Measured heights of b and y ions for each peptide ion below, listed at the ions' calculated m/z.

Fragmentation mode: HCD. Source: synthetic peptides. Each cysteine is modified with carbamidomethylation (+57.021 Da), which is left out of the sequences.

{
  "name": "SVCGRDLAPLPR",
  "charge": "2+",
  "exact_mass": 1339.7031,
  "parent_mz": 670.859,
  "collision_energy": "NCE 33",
  "moz": [1166.599,1069.546,956.462,859.409,788.372,781.457,675.288,666.430,627.343,577.809,560.261,553.346,497.793,482.309,478.735,430.208,347.138,272.172,187.108,175.119],
  "y": [8.4,65.0,3.6,49.4,10.8,33.7,75.9,100.0,4.8,12.0,12.0,32.5,16.9,59.0,10.8,3.6,9.6,44.6,14.5,55.4],
  "ann": ["b11+","b10+","b9+","b8+","b7+","y7+","b6+","y6+","y11++","y10++","b5+","y5+","y9++","y4+","b9++","b8++","b3+","y2+","b2+","y1+"]
}

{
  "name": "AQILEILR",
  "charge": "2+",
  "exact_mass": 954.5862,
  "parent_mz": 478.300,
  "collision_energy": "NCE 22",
  "moz": [756.498,668.398,643.414,555.314,530.330,442.782,426.271,401.287,378.753,313.187,288.203,200.103,175.119],
  "y": [100.0,1.0,66.0,2.0,25.0,5.0,5.0,8.0,4.0,27.0,4.0,92.0,3.0],
  "ann": ["y6+","b6+","y5+","b5+","y4+","y7++","b4+","y3+","y6++","b3+","y2+","b2+","y1+"]
}

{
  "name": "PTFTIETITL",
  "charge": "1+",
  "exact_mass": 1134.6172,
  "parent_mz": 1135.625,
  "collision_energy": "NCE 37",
  "moz": [689.350,560.308,447.224,346.176,233.150,199.108],
  "y": [12.0,14.0,100.0,50.0,4.0,90.0],
  "ann": ["b6+","b5+","b4+","b3+","y2+","b2+"]
}

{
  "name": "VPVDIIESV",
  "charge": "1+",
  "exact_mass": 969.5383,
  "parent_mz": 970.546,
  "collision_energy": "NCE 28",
  "moz": [871.477,853.467,766.435,637.392,524.308,447.245,411.224,334.161,296.197,205.118,197.128],
  "y": [9.0,16.0,50.0,58.0,100.0,2.0,65.0,3.0,7.0,2.0,13.0],
  "ann": ["y8+","b8+","b7+","b6+","b5+","y4+","b4+","y3+","b3+","y2+","b2+"]
}

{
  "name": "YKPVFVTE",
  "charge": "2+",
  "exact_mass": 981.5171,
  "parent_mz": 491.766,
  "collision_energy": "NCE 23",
  "moz": [835.471,819.461,734.424,691.366,635.355,495.245,488.287,418.239,367.715,348.177,292.166,249.108,148.060],
  "y": [28.0,4.0,59.0,38.0,13.0,8.0,6.0,9.0,3.0,6.0,34.0,100.0,43.0],
  "ann": ["b7+","y7+","b6+","y6+","b5+","y4+","b4+","b7++","b6++","y3+","b2+","y2+","y1+"]
}

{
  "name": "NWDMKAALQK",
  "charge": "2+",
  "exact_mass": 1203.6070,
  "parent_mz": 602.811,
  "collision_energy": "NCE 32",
  "moz": [1058.509,930.450,904.492,817.366,789.465,746.329,658.425,547.197,545.789,530.330,459.293,452.750,416.156,395.236,388.255,301.130,275.171,147.113],
  "y": [9.0,11.0,100.0,15.0,41.0,11.0,22.0,7.0,61.0,34.0,18.0,13.0,30.0,9.0,15.0,37.0,18.0,92.0],
  "ann": ["b9+","b8+","y8+","b7+","y7+","b6+","y6+","b4+","y9++","y5+","y4+","y8++","b3+","y7++","y3+","b2+","y2+","y1+"]
}

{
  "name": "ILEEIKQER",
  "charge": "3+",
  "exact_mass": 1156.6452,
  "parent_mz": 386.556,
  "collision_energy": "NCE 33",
  "moz": [931.484,802.442,673.399,560.315,522.788,485.261,466.246,432.220,401.725,356.218,337.203,304.162,280.661,227.175,175.119],
  "y": [19.0,56.0,55.0,100.0,32.0,2.0,31.0,70.0,9.0,1.0,21.0,19.0,14.0,7.0,35.0],
  "ann": ["y7+","y6+","y5+","y4+","y8++","b4+","y7++","y3+","y6++","b3+","y5++","y2+","y4++","b2+","y1+"]
}